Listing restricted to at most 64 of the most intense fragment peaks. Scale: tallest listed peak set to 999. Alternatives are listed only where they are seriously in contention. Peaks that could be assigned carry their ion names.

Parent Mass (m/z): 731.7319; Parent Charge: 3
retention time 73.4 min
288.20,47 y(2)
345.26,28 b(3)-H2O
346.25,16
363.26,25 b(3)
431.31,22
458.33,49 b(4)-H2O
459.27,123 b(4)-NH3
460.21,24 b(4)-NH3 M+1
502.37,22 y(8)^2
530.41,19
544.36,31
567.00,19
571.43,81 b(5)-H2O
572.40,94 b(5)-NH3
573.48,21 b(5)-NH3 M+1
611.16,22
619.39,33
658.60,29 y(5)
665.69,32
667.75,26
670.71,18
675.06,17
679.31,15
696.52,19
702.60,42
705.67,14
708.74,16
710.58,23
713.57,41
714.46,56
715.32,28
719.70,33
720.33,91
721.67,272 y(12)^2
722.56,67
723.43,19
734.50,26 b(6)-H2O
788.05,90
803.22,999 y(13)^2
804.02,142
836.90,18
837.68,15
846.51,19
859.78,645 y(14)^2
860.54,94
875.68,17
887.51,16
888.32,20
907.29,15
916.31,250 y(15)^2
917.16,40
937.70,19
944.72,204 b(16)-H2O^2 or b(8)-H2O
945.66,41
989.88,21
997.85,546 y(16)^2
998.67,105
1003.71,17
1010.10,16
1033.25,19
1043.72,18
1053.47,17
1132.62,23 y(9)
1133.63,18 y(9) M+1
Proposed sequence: QAYLIYPLVEESEKLELR [very high, 99%]
Mods: none
Calculated monoisotopic mass: 2192.1729 Da
Precursor error: +0.4 ppm
Bond coverage: 9 of 17
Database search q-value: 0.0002
Order not fixed by the main ion series: Q1-A2, P7-V9, E11-E13, K14-E16, L17-R18

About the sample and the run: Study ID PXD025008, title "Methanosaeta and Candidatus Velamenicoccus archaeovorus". The protein sample was treated with trypsin for digestion. These are CID spectra acquired on LTQ Orbitrap Velos. Fragments were measured at unit resolution, so match them within 0.5 m/z.